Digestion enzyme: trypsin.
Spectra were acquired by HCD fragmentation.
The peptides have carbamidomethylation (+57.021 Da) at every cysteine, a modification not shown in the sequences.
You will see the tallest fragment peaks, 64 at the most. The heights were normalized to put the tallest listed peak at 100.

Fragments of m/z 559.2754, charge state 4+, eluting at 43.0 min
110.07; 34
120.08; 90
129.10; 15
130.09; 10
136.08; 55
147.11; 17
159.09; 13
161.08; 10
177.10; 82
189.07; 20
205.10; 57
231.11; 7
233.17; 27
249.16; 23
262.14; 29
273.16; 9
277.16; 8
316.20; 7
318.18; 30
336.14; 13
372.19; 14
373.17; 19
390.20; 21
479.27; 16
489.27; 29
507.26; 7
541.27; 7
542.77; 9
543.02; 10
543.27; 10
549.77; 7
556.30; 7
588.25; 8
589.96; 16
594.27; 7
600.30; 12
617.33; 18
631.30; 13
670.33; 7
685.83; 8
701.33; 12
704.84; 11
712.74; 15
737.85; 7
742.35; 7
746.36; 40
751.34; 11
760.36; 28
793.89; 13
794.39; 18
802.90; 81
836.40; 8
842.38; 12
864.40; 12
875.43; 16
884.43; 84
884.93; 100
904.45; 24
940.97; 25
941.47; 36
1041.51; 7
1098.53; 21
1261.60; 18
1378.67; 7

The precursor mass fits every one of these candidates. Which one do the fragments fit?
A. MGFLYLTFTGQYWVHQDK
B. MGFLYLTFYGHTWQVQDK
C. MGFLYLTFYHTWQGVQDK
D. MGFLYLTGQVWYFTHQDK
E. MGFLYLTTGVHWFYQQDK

Option B: MGFLYLTFYGHTWQVQDK.

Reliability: 0.99
Peaks accounted for:
- 147.11: y1
- 262.14: y2
- 390.20: y3
- 489.27: y4
- 617.33: y5
- 904.45: y7
- 1041.51: y8
- 1098.53: y9
- 549.77: y9^2
- 1261.60: y10
- 631.30: y10^2
- 704.84: y11^2
- 189.07: b2
- 336.14: b3
- 129.10: y1-18
- 130.09: y1-17
- 372.19: y3-18
- 373.17: y3-17
- 600.30: y5-17
- 746.36: y12-18^2
- 802.90: y13-18^2
- 884.43: y14-18^2
- 940.97: y15-18^2
- 941.47: y15-17^2
- 594.27: b5-18
- 161.08: a2
- 177.10: GF-28 internal
- 205.10: GF internal
- 249.16: LY-28 internal
- 277.16: LY internal
- 318.18: GFL internal
- 110.07: imm(H)
- 120.08: imm(F)
- 136.08: imm(Y)
- 159.09: imm(W)
- 884.93: y14-18^2 M+1